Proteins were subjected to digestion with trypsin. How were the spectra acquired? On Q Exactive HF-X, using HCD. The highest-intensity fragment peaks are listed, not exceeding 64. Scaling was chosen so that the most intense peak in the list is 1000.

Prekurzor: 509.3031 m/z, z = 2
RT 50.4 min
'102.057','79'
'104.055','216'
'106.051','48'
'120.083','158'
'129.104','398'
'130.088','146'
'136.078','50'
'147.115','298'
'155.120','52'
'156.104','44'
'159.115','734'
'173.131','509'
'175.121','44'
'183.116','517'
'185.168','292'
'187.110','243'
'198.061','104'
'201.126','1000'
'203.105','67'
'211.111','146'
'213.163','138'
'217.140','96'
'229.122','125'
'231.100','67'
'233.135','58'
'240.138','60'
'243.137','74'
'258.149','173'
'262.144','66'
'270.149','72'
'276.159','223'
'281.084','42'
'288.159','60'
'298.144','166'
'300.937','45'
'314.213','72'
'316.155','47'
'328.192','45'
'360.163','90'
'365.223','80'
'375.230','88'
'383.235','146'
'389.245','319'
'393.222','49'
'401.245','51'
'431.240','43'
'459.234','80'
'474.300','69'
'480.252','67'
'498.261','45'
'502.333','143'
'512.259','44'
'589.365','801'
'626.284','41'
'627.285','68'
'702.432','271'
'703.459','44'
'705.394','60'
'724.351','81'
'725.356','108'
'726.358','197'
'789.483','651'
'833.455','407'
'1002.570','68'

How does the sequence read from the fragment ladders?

Neutral precursor mass: 1016.592 Da, from m/z 509.3031 at charge 2+.

y series, C-terminal residue first, counted from water plus a proton (19.018):
y1 147.115: +128.097 = K
y2 276.159: +129.044 = E
y3 389.245: +113.086 = L/I
y4 502.333: +113.088 = L/I
y5 589.365: +87.032 = S
y7 789.483: +200.118 = tentatively L/I + S, or T + V, order unknown
Going from the last y ion to the whole peptide (MH+): 228.12 = tentatively D + L/I, or E + V, order unknown

b series, reading in from the N-terminus, initial value a proton (1.007):
b2 229.122: +228.115 = tentatively D + L/I, or E + V, order unknown
b3 316.155: +87.033 = S

Between the cleavages of b 316.155 and y 589.365, by the precursor mass: 113.09 = L/I

Sequence with mass gaps: <228.115>SLSLLEK. L is written for L/I.

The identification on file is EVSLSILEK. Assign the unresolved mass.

EV weighs 228.111, for the gap of 228.115.
Calculated mass 1016.575 Da; observed 1016.592 Da.

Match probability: 0.99
Annotation: a1 = 102.057, y1-H2O = 129.104, y1-NH3 = 130.088, y1 = 147.115, internal-VS-CO = 159.115, internal-VS = 187.110, a2 = 201.126, b2-H2O = 211.111, b2 = 229.122, internal-LE = 243.137, y2-H2O = 258.149, y2 = 276.159, a3 = 288.159, b3-H2O = 298.144, internal-LSI = 314.213, b3 = 316.155, y3 = 389.245, internal-SLSI = 401.245, b5-H2O = 498.261, y4 = 502.333, y5 = 589.365, y7 = 789.483